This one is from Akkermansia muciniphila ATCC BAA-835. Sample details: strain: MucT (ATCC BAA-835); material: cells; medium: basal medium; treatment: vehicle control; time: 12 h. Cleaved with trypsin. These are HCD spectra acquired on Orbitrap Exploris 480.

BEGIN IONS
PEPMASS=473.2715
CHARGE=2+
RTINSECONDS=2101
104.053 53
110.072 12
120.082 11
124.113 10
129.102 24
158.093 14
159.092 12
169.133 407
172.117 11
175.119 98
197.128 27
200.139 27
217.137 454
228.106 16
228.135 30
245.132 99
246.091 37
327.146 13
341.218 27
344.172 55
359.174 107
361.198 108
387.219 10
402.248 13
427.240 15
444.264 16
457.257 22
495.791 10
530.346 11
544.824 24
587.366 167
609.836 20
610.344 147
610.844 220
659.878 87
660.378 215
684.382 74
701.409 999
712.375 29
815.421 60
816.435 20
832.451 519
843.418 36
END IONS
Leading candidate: IMNLIWR (prob. 0.75); else LMNLIWR (prob. 0.20)
The sequence fits with Ile and with Leu.
Assigned peaks (first sequence):
  701.409 y5
  832.451 y6
  217.137 a2
  587.366 y4
  361.198 y2
  359.174 b3
  245.132 b2
  175.119 y1
  684.382 y5-NH3
  815.421 y6-NH3
  344.172 y2-NH3
  104.053 imm. M
  246.091 int MN
  228.135 int NL
  341.218 int NLI
  200.139 int NL-CO
  457.257 y3-NH3
  158.093 y1-NH3
  159.092 imm. W